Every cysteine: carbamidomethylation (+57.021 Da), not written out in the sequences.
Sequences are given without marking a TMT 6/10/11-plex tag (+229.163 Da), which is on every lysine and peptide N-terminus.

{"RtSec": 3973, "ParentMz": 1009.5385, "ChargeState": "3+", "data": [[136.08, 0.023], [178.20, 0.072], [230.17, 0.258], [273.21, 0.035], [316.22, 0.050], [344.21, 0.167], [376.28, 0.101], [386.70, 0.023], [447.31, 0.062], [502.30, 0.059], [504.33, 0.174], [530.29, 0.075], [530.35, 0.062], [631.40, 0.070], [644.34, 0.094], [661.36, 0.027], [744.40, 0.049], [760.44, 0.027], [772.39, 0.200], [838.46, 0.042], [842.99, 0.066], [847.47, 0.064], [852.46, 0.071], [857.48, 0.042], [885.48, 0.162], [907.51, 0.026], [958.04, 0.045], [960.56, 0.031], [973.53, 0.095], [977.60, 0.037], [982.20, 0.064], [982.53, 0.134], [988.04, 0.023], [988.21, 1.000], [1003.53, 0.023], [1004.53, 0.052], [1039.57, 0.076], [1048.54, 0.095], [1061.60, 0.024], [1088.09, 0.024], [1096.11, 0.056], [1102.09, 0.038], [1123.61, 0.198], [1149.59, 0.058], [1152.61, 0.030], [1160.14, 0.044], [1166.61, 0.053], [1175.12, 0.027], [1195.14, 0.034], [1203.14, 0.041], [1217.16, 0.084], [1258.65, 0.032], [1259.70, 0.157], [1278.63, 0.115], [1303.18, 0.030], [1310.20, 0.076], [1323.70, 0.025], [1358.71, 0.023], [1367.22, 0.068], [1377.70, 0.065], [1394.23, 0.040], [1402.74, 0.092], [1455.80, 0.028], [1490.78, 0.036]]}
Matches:
* NWNQLYTEVLGRPTTLSETM(ox)AK	secure, 99%
Formula: C128[13C]8H218N32[15N]2O41S | Precursor mass error: -0.4 ppm | Bond coverage: 15 of 21 | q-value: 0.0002 | Protein's organism: Mus musculus | Order not shown by the fragments: G11-R12, P13-S17, T19-M20
Peak identities: {"376.28": "y1", "447.31": "y2", "1323.70": "y10", "344.21": "b1", "530.29": "b2", "644.34": "b3", "772.39": "b4", "885.48": "b5", "1048.54": "b6", "1149.59": "b7", "1278.63": "b8", "1377.70": "b9", "1490.78": "b10", "852.46": "b12 2+", "1102.09": "b17 2+", "1166.61": "b18 2+", "530.35": "y3-CH4SO", "631.40": "y4-CH4SO", "760.44": "y5-CH4SO", "847.47": "y6-CH4SO", "960.56": "y7-CH4SO", "1061.60": "y8-CH4SO", "1259.70": "y10-CH4SO", "316.22": "a1", "502.30": "a2", "744.40": "a4", "857.48": "a5", "988.21": "precursor-CH4SO 3+", "1003.53": "precursor-H2O 3+", "136.08": "Imm-Y", "230.17": "whole tag"}

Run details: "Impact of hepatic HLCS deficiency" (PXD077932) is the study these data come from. Organism: Mus musculus. The proteins underwent trypsin digestion. Fragmentation by HCD; spectra measured on Orbitrap Fusion Lumos.